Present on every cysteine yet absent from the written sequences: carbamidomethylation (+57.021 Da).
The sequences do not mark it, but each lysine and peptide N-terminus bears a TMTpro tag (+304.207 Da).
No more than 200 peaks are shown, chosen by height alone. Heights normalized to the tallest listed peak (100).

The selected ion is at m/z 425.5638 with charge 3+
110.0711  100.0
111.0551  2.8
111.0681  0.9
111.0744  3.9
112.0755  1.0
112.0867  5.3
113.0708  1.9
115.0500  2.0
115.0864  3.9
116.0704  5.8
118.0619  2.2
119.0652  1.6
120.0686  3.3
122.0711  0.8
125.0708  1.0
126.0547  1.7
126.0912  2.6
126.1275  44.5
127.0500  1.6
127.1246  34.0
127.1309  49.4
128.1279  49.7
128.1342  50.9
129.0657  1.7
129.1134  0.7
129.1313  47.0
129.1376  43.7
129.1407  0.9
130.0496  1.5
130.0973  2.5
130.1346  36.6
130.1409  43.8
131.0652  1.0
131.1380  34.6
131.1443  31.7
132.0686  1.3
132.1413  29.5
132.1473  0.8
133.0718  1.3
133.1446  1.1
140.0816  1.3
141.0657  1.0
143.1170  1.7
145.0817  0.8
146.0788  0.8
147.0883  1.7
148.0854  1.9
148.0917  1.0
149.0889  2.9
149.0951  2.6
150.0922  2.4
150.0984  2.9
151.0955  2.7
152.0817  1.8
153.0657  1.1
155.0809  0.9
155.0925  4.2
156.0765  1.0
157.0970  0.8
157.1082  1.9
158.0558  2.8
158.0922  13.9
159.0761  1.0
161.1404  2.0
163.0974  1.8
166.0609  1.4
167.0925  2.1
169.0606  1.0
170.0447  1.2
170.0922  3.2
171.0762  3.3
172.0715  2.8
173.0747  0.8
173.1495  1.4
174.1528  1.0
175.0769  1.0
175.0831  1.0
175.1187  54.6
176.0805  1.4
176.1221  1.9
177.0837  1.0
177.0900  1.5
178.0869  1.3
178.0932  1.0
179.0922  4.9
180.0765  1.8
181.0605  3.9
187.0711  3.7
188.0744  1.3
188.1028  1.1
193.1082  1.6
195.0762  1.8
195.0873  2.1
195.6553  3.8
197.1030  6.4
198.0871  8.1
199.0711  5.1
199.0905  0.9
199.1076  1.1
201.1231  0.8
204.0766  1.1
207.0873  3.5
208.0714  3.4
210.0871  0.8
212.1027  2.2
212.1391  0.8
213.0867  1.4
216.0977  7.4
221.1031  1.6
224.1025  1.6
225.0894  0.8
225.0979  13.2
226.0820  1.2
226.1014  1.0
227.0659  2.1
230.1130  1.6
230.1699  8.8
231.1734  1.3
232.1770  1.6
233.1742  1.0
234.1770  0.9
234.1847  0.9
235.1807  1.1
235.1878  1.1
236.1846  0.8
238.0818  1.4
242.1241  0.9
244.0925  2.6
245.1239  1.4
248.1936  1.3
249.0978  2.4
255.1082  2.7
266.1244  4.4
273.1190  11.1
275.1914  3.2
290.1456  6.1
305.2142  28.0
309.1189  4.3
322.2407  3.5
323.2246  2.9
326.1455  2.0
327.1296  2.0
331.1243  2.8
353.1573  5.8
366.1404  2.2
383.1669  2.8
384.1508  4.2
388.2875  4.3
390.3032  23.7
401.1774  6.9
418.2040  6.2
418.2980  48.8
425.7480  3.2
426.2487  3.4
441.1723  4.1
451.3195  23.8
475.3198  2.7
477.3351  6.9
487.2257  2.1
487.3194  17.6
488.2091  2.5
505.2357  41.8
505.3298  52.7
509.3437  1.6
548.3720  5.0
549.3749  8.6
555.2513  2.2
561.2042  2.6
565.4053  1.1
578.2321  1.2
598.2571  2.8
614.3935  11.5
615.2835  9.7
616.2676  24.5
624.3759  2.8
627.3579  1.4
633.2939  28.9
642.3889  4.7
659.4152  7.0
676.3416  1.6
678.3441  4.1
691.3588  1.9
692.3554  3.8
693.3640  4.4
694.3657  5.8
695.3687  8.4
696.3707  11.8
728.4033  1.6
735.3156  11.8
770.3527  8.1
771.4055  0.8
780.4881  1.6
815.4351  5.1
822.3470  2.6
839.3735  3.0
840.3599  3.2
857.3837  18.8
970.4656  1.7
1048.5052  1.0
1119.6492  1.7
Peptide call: ISHQSQDR (prob. 99%)
Calculated monoisotopic mass: 1273.6700 Da | Error: -0.3 ppm | Cleavages seen: 7 of 7 | Organism: Mus musculus
Explained peaks:
110.0711  imm H
175.1187  y(1)
505.3298  b(2)
128.1342  reporter ion
128.1279  reporter ion
127.1309  reporter ion
418.2980  b(1)
129.1313  reporter ion
126.1275  reporter ion
130.1409  reporter ion
129.1376  reporter ion
505.2357  y(4)
130.1346  reporter ion
131.1380  reporter ion
127.1246  reporter ion
131.1443  reporter ion
132.1413  reporter ion
633.2939  y(5)
305.2142  cleaved tag
616.2676  y(5)-NH3
390.3032  a(1)
857.3837  y(7)
487.3194  b(2)-H2O
158.0922  y(1)-NH3
225.0979  int(SH)
614.3935  a(3)
273.1190  y(2)-NH3
615.2835  y(5)-H2O
770.3527  y(6)
198.0871  int(QS-H2O)
216.0977  int(QS)
401.1774  y(3)-NH3
477.3351  a(2)
197.1030  int(SH-CO)
418.2040  y(3)
290.1456  y(2)
353.1573  int(SHQ)
112.0867  imm R-NH3
642.3889  b(3)
266.1244  int(HQ)
111.0744  imm H iso1
207.0873  int(SH-H2O)
840.3599  y(7)-NH3
839.3735  y(7)-H2O
624.3759  b(3)-H2O
331.1243  int(SQD)
244.0925  int(QD)
488.2091  y(4)-NH3
487.2257  y(4)-H2O
176.1221  y(1) iso1
157.1082  y(1)-H2O
188.1028  int(QS-CO)
133.1446  reporter ion
226.1014  int(SH) iso1
199.0905  int(QS-H2O) iso1
129.1407  reporter ion
132.1473  reporter ion
129.1134  imm R

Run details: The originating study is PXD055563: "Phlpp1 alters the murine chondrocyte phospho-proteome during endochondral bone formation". The origin of the sample is Mus musculus. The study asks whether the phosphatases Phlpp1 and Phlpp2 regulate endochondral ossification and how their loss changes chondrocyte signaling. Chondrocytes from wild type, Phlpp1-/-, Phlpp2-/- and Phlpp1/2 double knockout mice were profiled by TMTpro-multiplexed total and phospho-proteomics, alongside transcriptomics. Sample conditions: material: chondrocytes; extract: total protein (unenriched); fraction: 09. Digestion protease: trypsin. The spectra were recorded on Orbitrap Fusion Lumos.